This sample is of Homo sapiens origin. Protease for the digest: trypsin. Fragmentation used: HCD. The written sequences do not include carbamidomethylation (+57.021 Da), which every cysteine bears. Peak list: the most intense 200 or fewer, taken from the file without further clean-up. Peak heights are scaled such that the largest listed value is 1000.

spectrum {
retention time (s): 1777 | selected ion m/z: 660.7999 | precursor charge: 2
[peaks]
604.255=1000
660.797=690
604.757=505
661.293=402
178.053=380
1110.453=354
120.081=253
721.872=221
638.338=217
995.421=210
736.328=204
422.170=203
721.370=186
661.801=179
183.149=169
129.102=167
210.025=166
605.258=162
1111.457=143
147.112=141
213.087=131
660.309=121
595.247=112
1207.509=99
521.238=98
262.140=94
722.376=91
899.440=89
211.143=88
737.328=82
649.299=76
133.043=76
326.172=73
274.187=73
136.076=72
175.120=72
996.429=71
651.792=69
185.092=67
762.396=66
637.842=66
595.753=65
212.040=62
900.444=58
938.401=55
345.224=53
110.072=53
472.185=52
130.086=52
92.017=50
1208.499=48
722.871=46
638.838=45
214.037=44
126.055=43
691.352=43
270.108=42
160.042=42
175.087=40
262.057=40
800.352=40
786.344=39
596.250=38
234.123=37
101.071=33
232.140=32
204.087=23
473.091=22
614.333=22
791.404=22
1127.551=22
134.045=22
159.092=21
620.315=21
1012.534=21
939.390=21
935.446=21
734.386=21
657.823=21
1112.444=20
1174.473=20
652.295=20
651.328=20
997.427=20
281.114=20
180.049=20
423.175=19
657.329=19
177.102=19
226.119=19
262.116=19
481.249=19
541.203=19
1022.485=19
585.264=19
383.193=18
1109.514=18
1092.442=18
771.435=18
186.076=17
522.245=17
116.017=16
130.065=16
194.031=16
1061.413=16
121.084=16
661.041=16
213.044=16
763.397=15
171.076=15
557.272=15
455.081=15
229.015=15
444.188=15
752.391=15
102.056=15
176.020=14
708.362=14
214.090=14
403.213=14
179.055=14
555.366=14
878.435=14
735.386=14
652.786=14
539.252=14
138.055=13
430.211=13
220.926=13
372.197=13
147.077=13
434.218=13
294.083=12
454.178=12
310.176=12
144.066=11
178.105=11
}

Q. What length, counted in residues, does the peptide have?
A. Length: 11 residues.

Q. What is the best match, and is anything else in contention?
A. LPDGW(+15.99)SQVCDK
ID confidence: probable, 90%
Other candidates: nothing close

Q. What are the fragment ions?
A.
147.112  y1
262.140  y2
422.170  y3
521.238  y4
649.299  y5
736.328  y6
938.401  y7
995.421  y8
1110.453  y9
1207.509  y10
604.255  y10++
211.143  b2
326.172  b3
383.193  b4
585.264  b5
800.352  b7
1174.473  b10
129.102  y1-H2O
130.086  y1-NH3
1092.442  y9-H2O
595.247  y10-H2O++
183.149  a2
557.272  a5
651.792  precursor-H2O++
660.797  precursor++
185.092  int(PD-CO)
213.087  int(PD)
270.108  int(PDG)
472.185  int(PDGW(+15.99))
101.071  immonium Q
133.043  immonium C(cam)
159.092  immonium W
134.045  immonium C(cam) 13C
214.090  int(PD) 13C
423.175  y3 13C
522.245  y4 13C
595.753  y10-H2O++ 13C
596.250  y10-H2O++ 13C2
604.757  y10++ 13C
605.258  y10++ 13C2
652.295  precursor-H2O++ 13C
661.293  precursor++ 13C
737.328  y6 13C
996.429  y8 13C
997.427  y8 13C2
1111.457  y9 13C

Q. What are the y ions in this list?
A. y1, y2, y3, y4, y5, y6, y7, y8, y9 and y10.

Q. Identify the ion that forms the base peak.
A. It is y10++ at m/z 604.255: the last 10 residues (PDGWSQVCDK), charge 2+.